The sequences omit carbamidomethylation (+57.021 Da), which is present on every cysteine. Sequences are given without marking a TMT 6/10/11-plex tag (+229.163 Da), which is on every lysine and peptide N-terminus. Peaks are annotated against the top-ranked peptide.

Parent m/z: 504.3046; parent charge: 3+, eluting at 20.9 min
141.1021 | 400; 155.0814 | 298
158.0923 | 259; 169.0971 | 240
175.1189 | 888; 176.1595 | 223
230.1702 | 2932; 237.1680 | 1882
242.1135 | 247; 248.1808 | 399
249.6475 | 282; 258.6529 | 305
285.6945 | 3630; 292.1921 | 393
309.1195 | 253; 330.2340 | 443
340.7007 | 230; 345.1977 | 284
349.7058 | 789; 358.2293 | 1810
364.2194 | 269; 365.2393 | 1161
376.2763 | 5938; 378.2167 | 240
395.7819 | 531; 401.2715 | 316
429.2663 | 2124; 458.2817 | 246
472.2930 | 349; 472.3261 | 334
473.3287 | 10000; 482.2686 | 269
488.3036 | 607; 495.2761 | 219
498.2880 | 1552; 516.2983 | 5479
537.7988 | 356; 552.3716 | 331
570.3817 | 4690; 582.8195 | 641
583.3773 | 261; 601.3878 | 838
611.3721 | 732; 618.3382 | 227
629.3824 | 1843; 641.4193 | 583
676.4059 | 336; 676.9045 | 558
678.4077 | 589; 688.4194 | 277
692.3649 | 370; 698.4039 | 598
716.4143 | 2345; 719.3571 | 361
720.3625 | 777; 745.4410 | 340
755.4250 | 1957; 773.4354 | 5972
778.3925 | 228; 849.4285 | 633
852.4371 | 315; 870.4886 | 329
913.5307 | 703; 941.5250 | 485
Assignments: 376.28 is y1 +K, 473.33 is y2 +P, 237.17 is y2++, 570.38 is y3 +P, 285.69 is y3++, 641.42 is y4 +A, 358.23 is b1 +Q, 429.27 is b2 +A, 516.30 is b3 +S, 629.38 is b4 +I, 716.41 is b5 +S, 773.44 is b6 +G, 870.49 is b7 +P, 941.53 is b8 +A, 552.37 is y3-H2O, 498.29 is b3-H2O, 611.37 is b4-H2O, 698.40 is b5-H2O, 755.43 is b6-H2O, 330.23 is a1, 401.27 is a2, 488.30 is a3, 601.39 is a4, 688.42 is a5, 745.44 is a6, 913.53 is a8, 141.10 is int PA-CO, 155.08 is int GP, 169.10 is int PA, 242.11 is int SGP, 230.17 is whole tag
Rank 1: QASISGPAPPK
Match confidence: secure, 99%
Theoretical neutral mass: 1509.8921 Da | Precursor mass error: -0.1 ppm | Share of listed intensity explained: 82% | Bond coverage: 10 of 10 | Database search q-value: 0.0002 | Order not fixed by the main ion series: none

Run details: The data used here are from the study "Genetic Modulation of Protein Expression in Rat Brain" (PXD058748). Derived from Rattus norvegicus. Sample conditions: material: whole brain. Cleavage enzyme: trypsin. The instrument was Orbitrap Fusion, and the fragmentation method was HCD.